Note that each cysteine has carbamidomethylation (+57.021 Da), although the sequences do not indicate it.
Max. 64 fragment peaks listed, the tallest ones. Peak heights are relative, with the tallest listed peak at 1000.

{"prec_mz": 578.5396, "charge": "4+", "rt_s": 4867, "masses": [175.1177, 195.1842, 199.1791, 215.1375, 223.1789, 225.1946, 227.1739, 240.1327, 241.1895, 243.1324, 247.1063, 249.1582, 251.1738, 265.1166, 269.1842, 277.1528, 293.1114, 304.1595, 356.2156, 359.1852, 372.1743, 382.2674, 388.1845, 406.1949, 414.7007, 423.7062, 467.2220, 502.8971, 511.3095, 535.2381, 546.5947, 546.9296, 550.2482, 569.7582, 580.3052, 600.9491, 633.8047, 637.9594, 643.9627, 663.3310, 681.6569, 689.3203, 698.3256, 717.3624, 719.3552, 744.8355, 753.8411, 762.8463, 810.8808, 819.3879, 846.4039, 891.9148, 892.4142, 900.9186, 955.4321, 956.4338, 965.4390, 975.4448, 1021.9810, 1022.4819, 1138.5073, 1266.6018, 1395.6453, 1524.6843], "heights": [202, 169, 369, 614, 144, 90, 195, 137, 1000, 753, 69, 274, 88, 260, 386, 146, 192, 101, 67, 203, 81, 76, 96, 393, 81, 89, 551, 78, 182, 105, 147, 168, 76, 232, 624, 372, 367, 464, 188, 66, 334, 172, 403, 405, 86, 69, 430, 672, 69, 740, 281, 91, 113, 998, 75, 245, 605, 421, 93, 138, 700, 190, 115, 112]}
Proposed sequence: [Acetyl]-LLLEYLEEKYEEHLYER
Assignment confidence: 0.55
Fragment annotation:
- y1, 175.1177
- y2, 304.1595
- y3, 467.2220
- y4, 580.3052
- y5, 717.3624
- y5^2+, 359.1852
- y6, 846.4039
- y6^2+, 423.7062
- y7, 975.4448
- y8, 1138.5073
- y8^2+, 569.7582
- y9, 1266.6018
- y9^2+, 633.8047
- y10, 1395.6453
- y10^2+, 698.3256
- y11, 1524.6843
- y11^2+, 762.8463
- y12^2+, 819.3879
- y12^3+, 546.5947
- y13^2+, 900.9186
- y13^3+, 600.9491
- y14^2+, 965.4390
- y14^3+, 643.9627
- y15^2+, 1021.9810
- y15^3+, 681.6569
- y16^3+, 719.3552
- b2, 269.1842
- b3, 382.2674
- b4, 511.3095
- y6-H2O^2+, 414.7007
- y10-H2O^2+, 689.3203
- y11-H2O^2+, 753.8411
- y12-NH3^2+, 810.8808
- y13-H2O^2+, 891.9148
- y13-NH3^2+, 892.4142
- y14-H2O^2+, 956.4338
- b2-H2O, 251.1738
- a2, 241.1895
- LL-CO internal, 199.1791
- LE-CO internal, 215.1375
- LL internal, 227.1739
- LE internal, 243.1324
- YL-CO internal, 249.1582
- EY-CO internal, 265.1166
- YL internal, 277.1528
- EY internal, 293.1114
- LLE internal, 356.2156
- LEE internal, 372.1743
- LEY-H2O internal, 388.1845
- LEY internal, 406.1949
- EYLE internal, 535.2381
- EEKY internal, 550.2482
- y12^3+ M+1, 546.9296
- y15^2+ M+1, 1022.4819

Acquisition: The sample derives from Mus musculus. Sample details: material: neutrophils; treatment: fMLP; bait GST-Rac1-G15A; extract: GST-Rac1-G15A pull-down, high-pH reversed-phase fractions. Peptides were generated by digestion with trypsin. Fragmentation by HCD; spectra measured on Orbitrap Fusion Lumos.